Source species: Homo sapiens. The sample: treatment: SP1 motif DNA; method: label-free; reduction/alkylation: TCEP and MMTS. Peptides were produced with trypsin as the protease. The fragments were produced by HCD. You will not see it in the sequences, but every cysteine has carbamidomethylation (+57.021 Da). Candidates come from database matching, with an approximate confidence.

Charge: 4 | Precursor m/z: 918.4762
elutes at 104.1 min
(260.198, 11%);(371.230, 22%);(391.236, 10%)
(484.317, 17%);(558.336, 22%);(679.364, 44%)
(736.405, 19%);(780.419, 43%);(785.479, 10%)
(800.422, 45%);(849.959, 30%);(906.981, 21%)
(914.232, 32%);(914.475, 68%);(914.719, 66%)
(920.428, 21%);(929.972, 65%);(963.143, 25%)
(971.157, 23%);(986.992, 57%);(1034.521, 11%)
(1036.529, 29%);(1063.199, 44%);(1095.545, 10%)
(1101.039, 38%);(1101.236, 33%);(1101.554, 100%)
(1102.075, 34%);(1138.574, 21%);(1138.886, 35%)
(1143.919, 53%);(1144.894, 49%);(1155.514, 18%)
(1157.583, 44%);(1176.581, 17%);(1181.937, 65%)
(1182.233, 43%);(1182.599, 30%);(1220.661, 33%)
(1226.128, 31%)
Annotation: y2 = 260.198; b3 = 371.230; y3 = 391.236; b4 = 484.317; y9(2+) = 558.336; b12(2+) = 679.364; y14(2+) = 780.419; b7 = 785.479; b14(2+) = 800.422; b15(2+) = 849.959; b16(2+) = 906.981; parent-NH3(4+) = 914.232; parent-NH3(4+) 13C = 914.475; parent-NH3(4+) 13C2 = 914.719; y17(2+) = 929.972; y18(2+) = 986.992; y19(2+) = 1036.529; y29(3+) = 1063.199; y20(2+) = 1101.039; y31(3+) = 1143.919; y21(2+) = 1157.583; b11 = 1220.661; y22(2+) = 1226.128
Best match: KIEISTIASNYHLEVNPSDAGNSDRVVIQEMLK (confidence 0.90)
Formula: C158H260N44O54S | Share of listed intensity explained: 60% | Source protein: Replication factor C subunit 3 (RFC3, P40938) | Location: 81-113 | Species: Homo sapiens